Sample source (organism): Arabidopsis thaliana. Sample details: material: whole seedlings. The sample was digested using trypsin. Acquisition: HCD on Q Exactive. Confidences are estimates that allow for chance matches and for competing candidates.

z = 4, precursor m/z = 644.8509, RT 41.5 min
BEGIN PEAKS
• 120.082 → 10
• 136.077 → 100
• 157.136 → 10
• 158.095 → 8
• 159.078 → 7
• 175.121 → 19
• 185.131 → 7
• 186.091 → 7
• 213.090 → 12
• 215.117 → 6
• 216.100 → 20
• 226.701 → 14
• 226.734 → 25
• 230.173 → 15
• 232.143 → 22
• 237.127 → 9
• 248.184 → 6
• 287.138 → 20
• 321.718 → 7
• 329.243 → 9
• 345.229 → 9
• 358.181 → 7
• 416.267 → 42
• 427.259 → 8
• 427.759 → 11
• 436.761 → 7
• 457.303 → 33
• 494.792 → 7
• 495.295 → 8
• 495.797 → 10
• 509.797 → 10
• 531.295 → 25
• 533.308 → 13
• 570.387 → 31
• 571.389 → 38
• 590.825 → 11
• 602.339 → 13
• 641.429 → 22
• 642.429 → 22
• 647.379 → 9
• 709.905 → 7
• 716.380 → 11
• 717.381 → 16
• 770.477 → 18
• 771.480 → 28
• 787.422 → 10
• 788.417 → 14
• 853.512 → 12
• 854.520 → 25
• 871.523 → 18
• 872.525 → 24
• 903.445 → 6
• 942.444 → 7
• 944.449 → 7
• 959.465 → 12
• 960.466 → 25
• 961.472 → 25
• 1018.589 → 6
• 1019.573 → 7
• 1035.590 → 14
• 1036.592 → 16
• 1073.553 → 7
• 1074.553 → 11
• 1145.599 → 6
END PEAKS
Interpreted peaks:
m/z 175.121: y1
m/z 232.143: y2
m/z 345.229: y3
m/z 416.267: y4
m/z 531.295: y5
m/z 602.339: y6
m/z 716.380: y7
m/z 787.422: y8
m/z 959.465: y10
m/z 329.243: b1
m/z 457.303: b2
m/z 570.387: b3
m/z 641.429: b4
m/z 770.477: b5
m/z 871.523: b6
m/z 158.095: y1-NH3
m/z 215.117: y2-NH3
m/z 942.444: y10-NH3
m/z 853.512: b6-H2O
m/z 157.136: int LA-CO
m/z 185.131: int LA
m/z 186.091: int AN
m/z 216.100: int SQ
m/z 287.138: int SQA
m/z 358.181: int SQAA
m/z 136.077: imm. Y
m/z 230.173: intact tag
Suggested sequence: (+229.16)-VQLAETYLSQAALGDANADAIGR
Conf.: 99%
Elemental formula: C108[13C]4H183N30[15N]O38
Share of listed intensity explained: 51%
Cleavages seen: 15 of 22
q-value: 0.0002
Order not shown by the fragments: Y7-L13, G14-D15